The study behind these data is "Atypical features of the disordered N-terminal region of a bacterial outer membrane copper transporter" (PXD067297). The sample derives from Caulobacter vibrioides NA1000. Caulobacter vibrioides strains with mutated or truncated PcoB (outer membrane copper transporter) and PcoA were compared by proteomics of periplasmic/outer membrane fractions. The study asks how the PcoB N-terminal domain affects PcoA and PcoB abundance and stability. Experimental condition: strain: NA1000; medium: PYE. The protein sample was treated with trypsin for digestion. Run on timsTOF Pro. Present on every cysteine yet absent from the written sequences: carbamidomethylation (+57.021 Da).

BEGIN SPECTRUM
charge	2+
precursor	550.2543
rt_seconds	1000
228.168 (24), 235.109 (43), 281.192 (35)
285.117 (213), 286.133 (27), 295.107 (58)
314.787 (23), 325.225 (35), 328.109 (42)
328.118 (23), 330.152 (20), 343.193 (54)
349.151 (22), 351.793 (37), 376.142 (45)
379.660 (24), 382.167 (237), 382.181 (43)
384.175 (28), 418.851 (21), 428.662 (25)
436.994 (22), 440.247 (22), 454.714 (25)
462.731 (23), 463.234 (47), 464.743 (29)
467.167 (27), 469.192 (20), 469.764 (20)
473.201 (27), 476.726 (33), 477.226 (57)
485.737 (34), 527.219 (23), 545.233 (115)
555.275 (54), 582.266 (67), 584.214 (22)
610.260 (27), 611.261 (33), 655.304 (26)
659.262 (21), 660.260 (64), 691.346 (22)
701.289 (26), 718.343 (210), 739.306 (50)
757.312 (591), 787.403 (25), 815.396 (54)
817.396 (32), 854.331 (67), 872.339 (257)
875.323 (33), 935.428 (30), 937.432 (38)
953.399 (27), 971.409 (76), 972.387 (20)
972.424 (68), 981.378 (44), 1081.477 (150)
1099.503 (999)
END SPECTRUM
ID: KVDPDYPHE
Confidence: 99%
Chemical formula: C49H70N12O17 | Precursor error: -3.8 ppm | Specificity: one end was not made by the enzyme | Order taken from the database: none
Matched peaks: 228.17 b2, 285.12 y2, 328.11 internal DPD, 343.19 b3, 382.17 y3, 440.25 b4, 473.20 internal PDYP, 476.73 b8 2+, 527.22 y4-H2O, 545.23 y4, 555.28 b5, 610.26 internal PDYPH, 660.26 y5, 718.34 b6, 739.31 y6-H2O, 757.31 y6, 815.40 b7, 854.33 y7-H2O, 872.34 y7, 935.43 b8-NH3, 953.40 y8-H2O, 971.41 y8, 1099.50 prec